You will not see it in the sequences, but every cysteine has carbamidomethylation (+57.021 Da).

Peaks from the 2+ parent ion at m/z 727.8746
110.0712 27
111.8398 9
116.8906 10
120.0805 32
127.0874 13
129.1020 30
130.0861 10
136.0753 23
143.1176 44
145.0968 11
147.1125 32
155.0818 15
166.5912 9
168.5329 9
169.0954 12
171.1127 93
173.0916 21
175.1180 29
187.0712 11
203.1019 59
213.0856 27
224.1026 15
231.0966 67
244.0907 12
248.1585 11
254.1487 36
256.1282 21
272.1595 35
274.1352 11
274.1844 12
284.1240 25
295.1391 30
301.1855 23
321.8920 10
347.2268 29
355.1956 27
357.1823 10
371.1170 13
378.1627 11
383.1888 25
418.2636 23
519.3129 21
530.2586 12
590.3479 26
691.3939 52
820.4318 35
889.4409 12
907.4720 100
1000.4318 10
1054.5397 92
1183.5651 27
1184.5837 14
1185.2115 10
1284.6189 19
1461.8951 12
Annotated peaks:
- 907.4720: y9+
- 171.1127: b2+
- 1054.5397: y10+
- 231.0966: TE internal
- 203.1019: TE-CO internal
- 691.3939: y7+
- 143.1176: a2+
- 254.1487: b3-H2O+
- 820.4318: y8+
- 272.1595: b3+
- 120.0805: immonium F
- 147.1125: y1+
- 129.1020: y1-H2O+
- 347.2268: y3+
- 1183.5651: y11+
- 213.0856: TE-H2O internal
- 590.3479: y6+
- 383.1888: b4-H2O+
- 418.2636: y4+
- 519.3129: y5+
- 173.0916: AT internal
- 1284.6189: y12+
- 155.0818: AT-H2O internal
- 530.2586: b5-H2O+
- 145.0968: AT-CO internal
- 378.1627: TEF internal
- 130.0861: y1-NH3+
Likeliest peptide: VATEFSETATATVK 99%
PTMs: none
Theoretical neutral mass: 1453.7300 Da
Matched intensity: 70%
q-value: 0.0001
Observed mass: 1453.735 Da
Order taken from the database: V1-A2, T12-V13

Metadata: The proteins had been digested by trypsin. The spectra come from Q Exactive, and fragmentation was by HCD.